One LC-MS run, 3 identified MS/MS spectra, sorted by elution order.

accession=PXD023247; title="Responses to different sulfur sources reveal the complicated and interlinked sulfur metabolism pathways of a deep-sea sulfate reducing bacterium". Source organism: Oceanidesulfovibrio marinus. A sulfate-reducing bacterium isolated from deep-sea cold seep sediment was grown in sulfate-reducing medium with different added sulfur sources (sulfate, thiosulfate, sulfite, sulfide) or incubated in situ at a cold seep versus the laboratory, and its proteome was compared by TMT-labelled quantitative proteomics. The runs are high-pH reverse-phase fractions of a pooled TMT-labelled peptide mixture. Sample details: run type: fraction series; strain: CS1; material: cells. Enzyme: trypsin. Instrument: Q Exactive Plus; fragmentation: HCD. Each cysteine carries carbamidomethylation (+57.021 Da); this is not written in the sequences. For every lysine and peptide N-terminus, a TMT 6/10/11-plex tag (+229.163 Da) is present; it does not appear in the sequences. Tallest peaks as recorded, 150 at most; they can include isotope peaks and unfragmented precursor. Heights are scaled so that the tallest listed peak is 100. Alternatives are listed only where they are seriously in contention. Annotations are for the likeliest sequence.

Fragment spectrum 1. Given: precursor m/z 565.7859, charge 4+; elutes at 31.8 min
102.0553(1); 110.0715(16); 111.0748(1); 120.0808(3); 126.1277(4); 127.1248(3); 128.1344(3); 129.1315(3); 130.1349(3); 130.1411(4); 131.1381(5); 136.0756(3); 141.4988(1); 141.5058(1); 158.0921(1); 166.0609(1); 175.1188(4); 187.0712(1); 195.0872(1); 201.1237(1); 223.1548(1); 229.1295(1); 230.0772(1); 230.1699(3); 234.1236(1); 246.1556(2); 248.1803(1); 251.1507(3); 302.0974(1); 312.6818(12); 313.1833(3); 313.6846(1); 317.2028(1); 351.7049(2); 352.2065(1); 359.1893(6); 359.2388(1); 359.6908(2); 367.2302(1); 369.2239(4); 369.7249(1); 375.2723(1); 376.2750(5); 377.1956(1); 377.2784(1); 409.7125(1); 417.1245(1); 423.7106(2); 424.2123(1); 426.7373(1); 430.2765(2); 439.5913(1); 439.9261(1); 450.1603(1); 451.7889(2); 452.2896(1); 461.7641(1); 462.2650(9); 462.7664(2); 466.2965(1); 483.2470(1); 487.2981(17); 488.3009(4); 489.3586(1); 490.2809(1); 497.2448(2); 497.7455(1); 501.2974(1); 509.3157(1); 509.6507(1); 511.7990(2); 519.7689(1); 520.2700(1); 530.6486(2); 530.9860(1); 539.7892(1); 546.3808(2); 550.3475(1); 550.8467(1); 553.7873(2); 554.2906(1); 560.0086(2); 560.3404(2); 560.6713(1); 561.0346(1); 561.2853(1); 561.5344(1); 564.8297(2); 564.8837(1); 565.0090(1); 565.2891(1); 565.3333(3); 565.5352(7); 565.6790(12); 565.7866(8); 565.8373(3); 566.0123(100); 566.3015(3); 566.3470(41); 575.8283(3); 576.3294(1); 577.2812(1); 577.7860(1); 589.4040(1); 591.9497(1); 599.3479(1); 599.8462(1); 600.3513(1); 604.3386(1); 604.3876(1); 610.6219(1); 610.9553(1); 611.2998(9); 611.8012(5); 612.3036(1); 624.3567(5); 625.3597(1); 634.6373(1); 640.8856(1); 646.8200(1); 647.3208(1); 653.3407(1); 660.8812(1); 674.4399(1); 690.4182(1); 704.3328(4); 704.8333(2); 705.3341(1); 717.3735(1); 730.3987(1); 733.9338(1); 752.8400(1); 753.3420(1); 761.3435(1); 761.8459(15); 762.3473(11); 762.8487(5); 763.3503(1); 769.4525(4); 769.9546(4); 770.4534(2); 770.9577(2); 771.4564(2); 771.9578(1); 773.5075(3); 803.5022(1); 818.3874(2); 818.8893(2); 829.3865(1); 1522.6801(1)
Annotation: 487.2981 y5, 110.0715 H immonium, 761.8459 b11²⁺, 312.6818 y6²⁺, 762.3473 b11²⁺ M+1, 611.2998 b8²⁺, 565.7866 parent⁴⁺ M+1, 565.5352 parent⁴⁺, 359.1893 b4²⁺, 131.1381 reporter, 624.3567 y6, 762.8487 b11²⁺ M+2, 611.8012 b8²⁺ M+1, 130.1411 reporter, 369.2239 y7²⁺, 704.3328 b10²⁺, 488.3009 y5 M+1, 126.1277 reporter, 175.1188 y1, 230.1699 whole tag, 130.1349 reporter, 127.1248 reporter, 129.1315 reporter, 313.1833 y6²⁺ M+1, 120.0808 F immonium, 251.1507 b2²⁺, 128.1344 reporter, 704.8333 b10²⁺ M+1, 423.7106 b5²⁺, 430.2765 y4, 818.3874 b12²⁺, 818.8893 b12²⁺ M+1, 553.7873 b7²⁺, 497.2448 b6²⁺, 359.6908 b4²⁺ M+1, 246.1556 y2, 612.3036 b8²⁺ M+2, 369.7249 y7²⁺ M+1, 625.3597 y6 M+1, 577.2812 y11²⁺, 610.6219 b14³⁺, 426.7373 y8²⁺, 646.8200 b9²⁺, 229.1295 y2-NH3, 647.3208 b9²⁺ M+1, 519.7689 y10²⁺, 424.2123 b5²⁺ M+1, 302.0974 int. DAD, 554.2906 b7²⁺ M+1, 561.0346 parent-H2O⁴⁺, 359.2388 y3, 752.8400 b11-H2O²⁺, 561.2853 parent-H2O⁴⁺ M+1, 610.9553 b14³⁺ M+1, 705.3341 b10²⁺ M+2, 717.3735 b4, 187.0712 int. DA, 497.7455 b6²⁺ M+1, 195.0872 int. HG, 763.3503 b11²⁺ M+3, 158.0921 y1-NH3, 829.3865 y15²⁺, 111.0748 H immonium M+1, 102.0553 E immonium, 561.5344 parent-H2O⁴⁺ M+2, 313.6846 y6²⁺ M+2, 753.3420 b11-H2O²⁺ M+1, 417.1245 int. DADD, 520.2700 y10²⁺ M+1, 577.7860 y11²⁺ M+1, 1522.6801 b11, 501.2974 b2
Proposed peptide: RDTDEFLDADDLHGAIAR as its M+1 isotope
How sure: 0.99
Matched intensity: 46%; Backbone bonds with an ion: 16 of 17; Protein match: Protein TolQ (tolQ, A0A6P1ZJJ5); Location: 50-67; Precursor neutral mass: 2259.114 Da (M+1 peak); Residues the ladder does not order: R1-D2

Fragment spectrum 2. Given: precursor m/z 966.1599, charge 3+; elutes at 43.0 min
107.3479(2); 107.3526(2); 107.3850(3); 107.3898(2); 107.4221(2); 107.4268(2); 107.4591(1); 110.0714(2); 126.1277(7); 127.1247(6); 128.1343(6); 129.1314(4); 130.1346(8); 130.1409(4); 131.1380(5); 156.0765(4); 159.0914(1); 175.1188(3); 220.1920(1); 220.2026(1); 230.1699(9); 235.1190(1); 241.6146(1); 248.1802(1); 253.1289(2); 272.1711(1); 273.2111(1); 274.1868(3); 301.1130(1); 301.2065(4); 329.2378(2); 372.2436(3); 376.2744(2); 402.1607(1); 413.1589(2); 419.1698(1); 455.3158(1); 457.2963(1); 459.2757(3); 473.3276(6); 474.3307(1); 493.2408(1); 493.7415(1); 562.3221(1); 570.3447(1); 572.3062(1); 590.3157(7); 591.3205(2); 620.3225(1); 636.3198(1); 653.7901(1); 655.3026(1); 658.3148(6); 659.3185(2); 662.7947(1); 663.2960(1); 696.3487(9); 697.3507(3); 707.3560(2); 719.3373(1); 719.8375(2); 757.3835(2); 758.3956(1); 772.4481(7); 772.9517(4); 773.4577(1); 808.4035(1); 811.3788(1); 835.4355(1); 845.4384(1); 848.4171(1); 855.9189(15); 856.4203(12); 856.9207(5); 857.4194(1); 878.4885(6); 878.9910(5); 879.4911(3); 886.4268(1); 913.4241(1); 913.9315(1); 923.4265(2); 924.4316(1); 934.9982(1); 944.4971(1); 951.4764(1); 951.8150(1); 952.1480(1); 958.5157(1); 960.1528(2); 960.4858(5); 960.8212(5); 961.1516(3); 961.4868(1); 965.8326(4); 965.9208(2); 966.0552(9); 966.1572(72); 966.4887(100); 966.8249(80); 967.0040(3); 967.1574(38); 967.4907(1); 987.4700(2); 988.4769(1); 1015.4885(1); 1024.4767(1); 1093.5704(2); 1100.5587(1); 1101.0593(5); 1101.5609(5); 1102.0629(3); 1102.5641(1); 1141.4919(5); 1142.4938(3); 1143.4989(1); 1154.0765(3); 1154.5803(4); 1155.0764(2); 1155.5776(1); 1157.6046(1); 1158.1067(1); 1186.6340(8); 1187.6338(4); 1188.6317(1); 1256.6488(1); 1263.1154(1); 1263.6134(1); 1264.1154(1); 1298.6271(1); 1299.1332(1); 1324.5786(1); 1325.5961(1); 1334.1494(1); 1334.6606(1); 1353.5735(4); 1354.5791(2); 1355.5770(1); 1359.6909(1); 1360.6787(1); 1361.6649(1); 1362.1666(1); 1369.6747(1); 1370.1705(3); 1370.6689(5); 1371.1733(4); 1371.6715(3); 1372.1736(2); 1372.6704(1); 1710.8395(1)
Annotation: 966.4887 parent³⁺ M+1, 966.8249 parent³⁺ M+2, 966.1572 parent³⁺, 967.1574 parent³⁺ M+3, 855.9189 y12²⁺, 856.4203 y12²⁺ M+1, 230.1699 whole tag, 696.3487 y5, 1186.6340 b10, 130.1346 reporter, 772.4481 b11²⁺, 126.1277 reporter, 590.3157 b4, 878.4885 b13²⁺, 127.1247 reporter, 128.1343 reporter, 1101.5609 b17²⁺ M+1, 856.9207 y12²⁺ M+2, 131.1380 reporter, 1141.4919 y9, 878.9910 b13²⁺ M+1, 960.8212 parent-H2O³⁺ M+2, 960.4858 parent-H2O³⁺ M+1, 1101.0593 b17²⁺, 1187.6338 b10 M+1, 129.1314 reporter, 772.9517 b11²⁺ M+1, 130.1409 reporter, 1154.5803 y18²⁺ M+1, 1353.5735 y11, 301.2065 b1, 459.2757 b3, 1102.0629 b17²⁺ M+2, 175.1188 y1, 1154.0765 y18²⁺, 372.2436 b2, 697.3507 y5 M+1, 879.4911 b13²⁺ M+2, 1142.4938 y9 M+1, 961.1516 parent-H2O³⁺ M+3, 960.1528 parent-H2O³⁺, 1354.5791 y11 M+1, 1155.0764 y18²⁺ M+2, 591.3205 b4 M+1, 773.4577 b11²⁺ M+2, 857.4194 y12²⁺ M+3, 845.4384 b7, 1188.6317 b10 M+2, 1158.1067 b18²⁺ M+1, 562.3221 a4, 913.4241 y13²⁺, 273.2111 a1, 572.3062 b4-H2O, 1361.6649 b21²⁺, 1155.5776 y18²⁺ M+3, 1263.6134 y20²⁺ M+1, 570.3447 int. DKP, 1299.1332 y21²⁺ M+1, 455.3158 int. KP, 1263.1154 y20²⁺, 811.3788 y6, 1264.1154 y20²⁺ M+2, 1362.1666 b21²⁺ M+1, 1298.6271 y21²⁺, 913.9315 y13²⁺ M+1, 1355.5770 y11 M+2, 958.5157 b8, 1143.4989 y9 M+2, 1102.5641 b17²⁺ M+3, 1710.8395 y12, 1157.6046 b18²⁺, 419.1698 y3-NH3
Proposed peptide: AASMPASIIDKPDSNEDLFTCR
How sure: 0.99
Matched intensity: 79%; Backbone bonds with an ion: 14 of 21; Precursor neutral mass: 2895.458 Da; Specificity: one end was not made by the enzyme; Residues the ladder does not order: P5-S7, P12-D13, S14-E16, F19-C21

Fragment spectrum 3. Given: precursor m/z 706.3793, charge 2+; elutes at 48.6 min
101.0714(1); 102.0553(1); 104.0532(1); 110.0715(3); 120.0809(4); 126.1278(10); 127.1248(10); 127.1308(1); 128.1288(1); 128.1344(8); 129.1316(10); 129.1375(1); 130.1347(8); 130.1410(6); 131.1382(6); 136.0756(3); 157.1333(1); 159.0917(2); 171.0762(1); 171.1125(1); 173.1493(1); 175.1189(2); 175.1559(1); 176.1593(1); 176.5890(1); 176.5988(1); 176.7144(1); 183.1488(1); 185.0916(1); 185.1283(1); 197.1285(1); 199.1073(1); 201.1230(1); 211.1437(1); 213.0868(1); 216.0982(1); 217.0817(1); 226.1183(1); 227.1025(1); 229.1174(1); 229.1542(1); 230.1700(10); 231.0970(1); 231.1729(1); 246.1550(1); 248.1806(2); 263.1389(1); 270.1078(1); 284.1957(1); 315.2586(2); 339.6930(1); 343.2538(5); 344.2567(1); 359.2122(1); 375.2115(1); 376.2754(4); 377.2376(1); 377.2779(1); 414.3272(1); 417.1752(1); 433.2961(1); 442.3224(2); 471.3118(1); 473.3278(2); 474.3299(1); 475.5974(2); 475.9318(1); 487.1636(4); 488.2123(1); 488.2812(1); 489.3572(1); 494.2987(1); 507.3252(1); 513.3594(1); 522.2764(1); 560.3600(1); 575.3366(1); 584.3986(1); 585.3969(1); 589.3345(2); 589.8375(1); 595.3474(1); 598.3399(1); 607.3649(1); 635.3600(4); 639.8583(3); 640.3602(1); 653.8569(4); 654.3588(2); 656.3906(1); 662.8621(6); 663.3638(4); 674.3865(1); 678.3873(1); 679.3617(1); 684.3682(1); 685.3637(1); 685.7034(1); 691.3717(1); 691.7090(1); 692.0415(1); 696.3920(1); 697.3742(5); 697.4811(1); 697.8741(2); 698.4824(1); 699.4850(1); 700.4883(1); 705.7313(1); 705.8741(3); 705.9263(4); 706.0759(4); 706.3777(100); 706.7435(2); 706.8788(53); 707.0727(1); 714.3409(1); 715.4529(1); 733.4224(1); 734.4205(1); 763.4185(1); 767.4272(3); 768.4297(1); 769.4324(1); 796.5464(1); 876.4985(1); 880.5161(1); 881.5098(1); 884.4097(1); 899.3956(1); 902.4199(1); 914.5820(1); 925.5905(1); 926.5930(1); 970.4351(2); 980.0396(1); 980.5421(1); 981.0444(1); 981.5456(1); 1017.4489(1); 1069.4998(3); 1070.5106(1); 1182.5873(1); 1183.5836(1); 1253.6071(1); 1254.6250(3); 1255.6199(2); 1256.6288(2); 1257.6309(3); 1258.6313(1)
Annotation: 706.3777 parent²⁺, 706.8788 parent²⁺ M+1, 126.1278 reporter, 129.1316 reporter, 127.1248 reporter, 230.1700 whole tag, 130.1347 reporter, 128.1344 reporter, 131.1382 reporter, 130.1410 reporter, 343.2538 b1, 697.3742 parent-H2O²⁺, 487.1636 y4, 1069.4998 y10, 315.2586 a1, 697.8741 parent-H2O²⁺ M+1, 442.3224 b2, 970.4351 y9, 217.0817 y2-H2O, 102.0553 E immonium, 584.3986 b4, 1070.5106 y10 M+1, 925.5905 b7, 127.1308 reporter, 513.3594 b3, 697.4811 b5, 129.1375 reporter, 796.5464 b6, 926.5930 b7 M+1, 231.1729 whole tag M+1, 585.3969 b4 M+1, 344.2567 b1 M+1, 414.3272 a2, 128.1288 reporter, 899.3956 y8
Proposed peptide: LVAAIVETEES with a sodium ion in place of a proton (+21.982 Da) (unlocalised)
How sure: 0.90
Protein match: Uncharacterized protein (DQK91_13835, A0A6P1ZE94); Location: 113-123; Precursor neutral mass: 1410.744 Da